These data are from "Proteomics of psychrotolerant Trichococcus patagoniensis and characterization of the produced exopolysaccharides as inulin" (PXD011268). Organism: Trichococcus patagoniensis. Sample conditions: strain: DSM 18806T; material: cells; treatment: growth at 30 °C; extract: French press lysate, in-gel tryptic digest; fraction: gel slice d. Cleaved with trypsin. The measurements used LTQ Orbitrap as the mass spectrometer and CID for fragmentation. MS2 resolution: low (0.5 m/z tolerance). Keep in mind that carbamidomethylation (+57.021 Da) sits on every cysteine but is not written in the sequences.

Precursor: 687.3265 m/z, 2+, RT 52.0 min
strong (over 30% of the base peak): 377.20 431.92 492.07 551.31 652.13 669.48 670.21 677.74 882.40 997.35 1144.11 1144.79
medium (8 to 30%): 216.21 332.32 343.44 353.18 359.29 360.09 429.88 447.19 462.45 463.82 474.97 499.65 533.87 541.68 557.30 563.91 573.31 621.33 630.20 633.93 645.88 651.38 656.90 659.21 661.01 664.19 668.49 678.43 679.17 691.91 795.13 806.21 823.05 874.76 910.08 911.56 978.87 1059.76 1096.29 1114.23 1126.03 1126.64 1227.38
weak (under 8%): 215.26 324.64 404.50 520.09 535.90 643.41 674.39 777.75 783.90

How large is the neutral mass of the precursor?
1372.638 Da = 2 × (m/z − 1.00728).

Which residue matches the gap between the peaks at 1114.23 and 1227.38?
That is a gap of 113.15, so it matches leucine or isoleucine (L/I) (residue mass 113.08).

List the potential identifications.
{"NDFDSLMSGFLK": "confident, 99%"}

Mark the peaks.
  551.31 y5
  882.40 y8
  997.35 y9
  1144.11 y10
  630.20 y11^2
  377.20 b3
  492.07 b4
  823.05 b7
  910.08 b8
  1114.23 b10
  1227.38 b11
  447.19 y4-NH3
  360.09 b3-NH3
  474.97 b4-NH3
  674.39 b6-H2O
  806.21 b7-NH3
  1096.29 b10-H2O
  664.19 y6-H2O or a6
  795.13 y7 or a7
  678.43 precursor-H2O^2

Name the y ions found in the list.
y5, y8, y9, y10 and y11.

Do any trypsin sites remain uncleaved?
Count: 0.

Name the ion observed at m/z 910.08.
m/z 910.08 is assigned as b8, that is, the first 8 residues (NDFDSLMS), charge 1+.

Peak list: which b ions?
b3, b4, b7, b8, b10 and b11.